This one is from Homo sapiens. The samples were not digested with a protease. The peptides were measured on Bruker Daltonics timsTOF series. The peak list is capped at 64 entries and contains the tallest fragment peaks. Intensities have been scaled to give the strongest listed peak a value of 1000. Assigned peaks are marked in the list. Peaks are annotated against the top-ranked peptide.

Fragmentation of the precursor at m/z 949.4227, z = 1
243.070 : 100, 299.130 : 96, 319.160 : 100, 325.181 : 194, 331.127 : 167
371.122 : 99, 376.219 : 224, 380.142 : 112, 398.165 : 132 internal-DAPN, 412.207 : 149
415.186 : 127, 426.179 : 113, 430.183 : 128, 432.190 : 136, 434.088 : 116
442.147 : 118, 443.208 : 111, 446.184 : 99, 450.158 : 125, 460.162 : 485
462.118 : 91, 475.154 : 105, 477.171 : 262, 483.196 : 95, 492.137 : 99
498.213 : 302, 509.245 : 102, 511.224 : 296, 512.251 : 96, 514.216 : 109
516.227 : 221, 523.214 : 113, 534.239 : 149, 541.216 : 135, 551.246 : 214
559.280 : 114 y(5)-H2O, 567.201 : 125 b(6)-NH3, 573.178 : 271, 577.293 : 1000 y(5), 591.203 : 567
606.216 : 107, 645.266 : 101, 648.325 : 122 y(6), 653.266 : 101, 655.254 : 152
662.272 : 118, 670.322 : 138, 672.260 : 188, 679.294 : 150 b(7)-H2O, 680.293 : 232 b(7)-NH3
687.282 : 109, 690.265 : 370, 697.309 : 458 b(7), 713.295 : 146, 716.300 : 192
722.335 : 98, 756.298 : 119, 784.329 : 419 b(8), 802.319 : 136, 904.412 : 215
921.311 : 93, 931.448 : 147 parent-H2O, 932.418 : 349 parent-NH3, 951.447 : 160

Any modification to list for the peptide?
Modifications to report: none.

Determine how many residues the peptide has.
Residue count: 9.

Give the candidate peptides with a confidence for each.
{"GEDAPNLSF": 0.99}

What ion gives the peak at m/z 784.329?
Identity of m/z 784.329: b(8) - the first 8 residues (GEDAPNLS), charge 1+.